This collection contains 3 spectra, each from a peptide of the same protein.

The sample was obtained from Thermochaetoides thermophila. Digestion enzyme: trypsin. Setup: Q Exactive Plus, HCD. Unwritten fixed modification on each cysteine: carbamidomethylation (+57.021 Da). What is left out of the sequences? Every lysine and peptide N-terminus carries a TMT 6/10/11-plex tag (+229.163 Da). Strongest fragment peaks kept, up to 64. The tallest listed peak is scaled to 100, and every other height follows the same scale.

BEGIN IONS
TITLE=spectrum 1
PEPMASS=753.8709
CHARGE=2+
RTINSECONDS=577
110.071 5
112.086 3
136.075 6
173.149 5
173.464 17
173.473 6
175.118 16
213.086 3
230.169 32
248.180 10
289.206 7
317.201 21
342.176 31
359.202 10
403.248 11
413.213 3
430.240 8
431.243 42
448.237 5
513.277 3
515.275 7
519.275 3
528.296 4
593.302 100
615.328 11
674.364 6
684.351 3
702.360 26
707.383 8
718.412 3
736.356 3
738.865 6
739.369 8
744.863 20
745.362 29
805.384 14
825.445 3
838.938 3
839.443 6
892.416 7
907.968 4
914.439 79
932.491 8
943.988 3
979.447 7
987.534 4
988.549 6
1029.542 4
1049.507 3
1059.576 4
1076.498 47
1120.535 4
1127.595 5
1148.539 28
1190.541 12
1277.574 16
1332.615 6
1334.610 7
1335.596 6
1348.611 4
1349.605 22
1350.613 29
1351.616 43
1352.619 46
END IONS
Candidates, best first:
1. SNPSSPDYAPSR - very high
Annotated peaks: 112.09 (immonium R-NH3) | 136.08 (immonium Y) | 175.12 (y1) | 213.09 (internal-PD) | 230.17 (cleaved tag) | 289.21 (a1) | 317.20 (b1) | 342.18 (y3-NH3) | 359.20 (y3) | 403.25 (a2) | 413.21 (y4-NH3) | 430.24 (y4) | 431.24 (b2) | 528.30 (b3) | 593.30 (y5) | 615.33 (b4) | 674.36 (a5) | 684.35 (b5-H2O) | 702.36 (b5) | 744.86 (precursor-H2O++) | 745.36 (precursor-NH3++) | 805.38 (y7) | 892.42 (y8) | 914.44 (b7) | 979.45 (y9) | 1076.50 (y10) | 1148.54 (b9) | 1190.54 (y11) | 1332.62 (b11)

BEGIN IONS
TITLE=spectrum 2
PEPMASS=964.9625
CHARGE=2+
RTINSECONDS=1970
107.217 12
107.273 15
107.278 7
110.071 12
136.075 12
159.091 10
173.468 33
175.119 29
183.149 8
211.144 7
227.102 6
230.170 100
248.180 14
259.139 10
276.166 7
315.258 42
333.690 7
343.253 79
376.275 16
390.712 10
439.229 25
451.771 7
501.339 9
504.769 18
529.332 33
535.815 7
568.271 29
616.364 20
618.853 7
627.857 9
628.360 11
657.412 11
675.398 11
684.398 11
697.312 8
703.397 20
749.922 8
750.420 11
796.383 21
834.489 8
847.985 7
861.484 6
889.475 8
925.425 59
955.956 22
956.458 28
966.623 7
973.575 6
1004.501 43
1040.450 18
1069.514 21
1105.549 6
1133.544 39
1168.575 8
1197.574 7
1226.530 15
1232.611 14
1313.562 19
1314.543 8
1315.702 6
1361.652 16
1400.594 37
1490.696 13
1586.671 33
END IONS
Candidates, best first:
1. LWSSWDEVEEYTR - very high
Annotated peaks: 136.08 (immonium Y) | 159.09 (immonium W) | 175.12 (y1) | 230.17 (cleaved tag) | 259.14 (y2-NH3) | 276.17 (y2) | 315.26 (a1) | 343.25 (b1) | 439.23 (y3) | 501.34 (a2) | 529.33 (b2) | 568.27 (y4) | 616.36 (b3) | 675.40 (a4) | 697.31 (y5) | 703.40 (b4) | 796.38 (y6) | 861.48 (a5) | 889.48 (b5) | 925.43 (y7) | 955.96 (precursor-H2O++) | 956.46 (precursor-NH3++) | 1004.50 (b6) | 1040.45 (y8) | 1105.55 (a7) | 1133.54 (b7) | 1226.53 (y9) | 1232.61 (b8) | 1313.56 (y10) | 1361.65 (b9) | 1400.59 (y11) | 1490.70 (b10) | 1586.67 (y12)

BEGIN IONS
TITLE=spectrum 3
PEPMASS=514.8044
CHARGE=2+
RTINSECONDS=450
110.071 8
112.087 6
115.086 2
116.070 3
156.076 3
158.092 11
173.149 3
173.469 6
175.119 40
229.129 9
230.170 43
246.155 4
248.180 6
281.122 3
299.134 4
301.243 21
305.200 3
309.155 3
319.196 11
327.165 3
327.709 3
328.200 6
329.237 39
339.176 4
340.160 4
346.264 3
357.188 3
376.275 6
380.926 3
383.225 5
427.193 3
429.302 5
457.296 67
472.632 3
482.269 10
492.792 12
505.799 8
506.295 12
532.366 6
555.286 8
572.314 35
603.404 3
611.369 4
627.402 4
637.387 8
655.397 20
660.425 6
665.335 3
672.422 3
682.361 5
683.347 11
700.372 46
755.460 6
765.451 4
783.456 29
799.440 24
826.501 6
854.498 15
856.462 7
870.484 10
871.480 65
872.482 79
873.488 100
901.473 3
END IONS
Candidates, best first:
1. VQPTQAR - very high
Annotated peaks: 112.09 (immonium R-NH3) | 158.09 (y1-NH3) | 175.12 (y1) | 229.13 (y2-NH3) | 230.17 (cleaved tag) | 246.16 (y2) | 301.24 (a1) | 309.16 (internal-QPT-H2O) | 327.17 (internal-QPT) | 329.24 (b1) | 357.19 (y3-NH3) | 429.30 (a2) | 457.30 (b2) | 505.80 (precursor-H2O++) | 506.30 (precursor-NH3++) | 555.29 (y5-NH3) | 572.31 (y5) | 627.40 (a4) | 637.39 (b4-H2O) | 655.40 (b4) | 682.36 (y6-H2O) | 683.35 (y6-NH3) | 700.37 (y6) | 755.46 (a5) | 765.45 (b5-H2O) | 783.46 (b5) | 826.50 (a6) | 854.50 (b6)

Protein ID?
Mitochondrial GTPase 2-like protein (CTHT_0030040, G0S8I8, Chaetomium thermophilum).

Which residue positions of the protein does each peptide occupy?
SNPSSPDYAPSR (54-65), LWSSWDEVEEYTR (963-975), VQPTQAR (1041-1047).

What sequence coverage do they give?
Covered: 32 of 1423 residues = 2%.